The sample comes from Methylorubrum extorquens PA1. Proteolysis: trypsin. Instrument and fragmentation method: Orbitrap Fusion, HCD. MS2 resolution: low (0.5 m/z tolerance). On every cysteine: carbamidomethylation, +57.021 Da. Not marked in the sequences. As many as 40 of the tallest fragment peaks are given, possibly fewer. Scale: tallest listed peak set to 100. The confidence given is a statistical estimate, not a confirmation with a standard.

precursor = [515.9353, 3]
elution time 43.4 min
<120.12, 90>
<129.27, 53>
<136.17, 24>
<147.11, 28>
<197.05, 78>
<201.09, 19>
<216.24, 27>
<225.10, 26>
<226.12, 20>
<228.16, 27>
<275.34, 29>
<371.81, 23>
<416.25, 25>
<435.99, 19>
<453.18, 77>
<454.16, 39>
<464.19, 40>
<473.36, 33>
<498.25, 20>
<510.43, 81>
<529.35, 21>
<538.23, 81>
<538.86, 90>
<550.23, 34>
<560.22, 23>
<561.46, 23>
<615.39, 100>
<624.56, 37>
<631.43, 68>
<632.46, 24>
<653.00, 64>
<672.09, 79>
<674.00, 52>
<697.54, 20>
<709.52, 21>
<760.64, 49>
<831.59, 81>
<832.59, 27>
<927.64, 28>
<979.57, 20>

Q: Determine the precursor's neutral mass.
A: Evaluating 3 × (m/z − 1.00728) gives 1544.784 Da.

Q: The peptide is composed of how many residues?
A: It has 15 residues.

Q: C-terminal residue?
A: Lysine (K).

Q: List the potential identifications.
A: QLGGDPFAEAGEVKK
Reliability: 99%

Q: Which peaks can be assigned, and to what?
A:
m/z 120.12: imm F
m/z 129.27: y_1-H2O
m/z 147.11: y_1
m/z 225.10: b_2-NH3
m/z 275.34: y_2
m/z 371.81: y_7-H2O²⁺
m/z 416.25: y_8²⁺
m/z 435.99: y_13³⁺
m/z 510.43: p-H2O³⁺
m/z 529.35: y_10-H2O²⁺
m/z 538.23: y_10²⁺
m/z 560.22: y_5
m/z 624.56: y_12²⁺
m/z 631.43: y_6
m/z 632.46: y_6 13C
m/z 653.00: y_13²⁺
m/z 709.52: y_14²⁺
m/z 760.64: y_7
m/z 831.59: y_8
m/z 832.59: y_8 13C

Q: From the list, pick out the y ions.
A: y1, y2, y5, y6, y7, y8, y10, y12, y13 and y14.

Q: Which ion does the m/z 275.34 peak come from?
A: It is y_2 at m/z 275.34: the last 2 residues (KK), charge 1+.

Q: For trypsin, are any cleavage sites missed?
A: Missed cleavages: 1; C-terminal to K14.